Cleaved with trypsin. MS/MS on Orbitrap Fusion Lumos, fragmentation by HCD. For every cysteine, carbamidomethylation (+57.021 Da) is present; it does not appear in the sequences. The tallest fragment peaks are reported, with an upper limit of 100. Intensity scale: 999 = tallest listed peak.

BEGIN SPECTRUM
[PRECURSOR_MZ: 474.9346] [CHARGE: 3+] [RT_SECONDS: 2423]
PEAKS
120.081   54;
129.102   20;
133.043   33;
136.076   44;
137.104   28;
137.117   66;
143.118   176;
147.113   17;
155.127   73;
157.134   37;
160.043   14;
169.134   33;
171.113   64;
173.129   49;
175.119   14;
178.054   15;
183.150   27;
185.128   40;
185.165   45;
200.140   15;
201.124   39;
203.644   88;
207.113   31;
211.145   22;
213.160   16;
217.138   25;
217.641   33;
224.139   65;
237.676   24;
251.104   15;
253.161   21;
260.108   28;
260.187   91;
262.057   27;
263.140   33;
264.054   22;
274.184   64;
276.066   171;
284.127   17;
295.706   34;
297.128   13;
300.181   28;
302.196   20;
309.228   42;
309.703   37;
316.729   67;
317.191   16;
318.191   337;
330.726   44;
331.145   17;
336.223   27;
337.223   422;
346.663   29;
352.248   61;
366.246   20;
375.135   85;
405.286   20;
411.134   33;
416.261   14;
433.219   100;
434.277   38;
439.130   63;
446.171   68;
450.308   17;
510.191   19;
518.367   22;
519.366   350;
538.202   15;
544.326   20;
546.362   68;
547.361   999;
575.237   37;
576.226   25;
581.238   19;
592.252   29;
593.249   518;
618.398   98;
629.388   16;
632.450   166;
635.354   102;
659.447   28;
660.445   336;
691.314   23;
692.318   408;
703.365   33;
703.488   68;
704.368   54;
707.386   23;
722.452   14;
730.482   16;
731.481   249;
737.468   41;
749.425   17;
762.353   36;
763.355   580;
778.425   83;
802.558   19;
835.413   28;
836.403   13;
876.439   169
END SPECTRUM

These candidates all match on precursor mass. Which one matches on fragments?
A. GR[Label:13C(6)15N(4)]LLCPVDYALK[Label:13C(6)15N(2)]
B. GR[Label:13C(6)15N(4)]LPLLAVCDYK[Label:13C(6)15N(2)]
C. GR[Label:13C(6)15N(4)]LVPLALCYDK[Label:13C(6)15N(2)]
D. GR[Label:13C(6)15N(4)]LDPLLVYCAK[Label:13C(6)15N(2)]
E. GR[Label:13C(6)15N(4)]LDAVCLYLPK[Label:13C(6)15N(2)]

Result: B, GR[Label:13C(6)15N(4)]LPLLAVCDYK[Label:13C(6)15N(2)].

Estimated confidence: firm, 99%
Ions assigned: 133.043 C(cam) immonium | 136.076 Y immonium | 137.117 y1-18 | 143.118 int(AV-28) | 155.127 y1 | 157.134 int(LA-28) | 171.113 int(AV) | 183.150 int(LP-28) | 185.128 int(LA) | 207.113 b2-17 | 211.145 int(LP) | 217.641 b4^2 | 224.139 b2 | 260.108 int(VC) | 274.184 b5^2 | 276.066 int(CD) | 297.128 y4^2 | 300.181 y2-18 | 309.228 a3 | 318.191 y2 | 330.726 b6^2 | 331.145 int(AVC) | 337.223 b3 | 346.663 y5^2 | 366.246 b7^2 | 375.135 int(VCD) | 433.219 y3 | 434.277 b4 | 439.130 int(CDY) | 446.171 int(AVCD) | 519.366 a5 | 538.202 int(VCDY) | 547.361 b5 | 575.237 y4-18 | 576.226 y4-17 | 593.249 y4 | 632.450 a6 | 660.445 b6 | 692.318 y5 | 703.488 a7 | 731.481 b7 | 763.355 y6 | 876.439 y7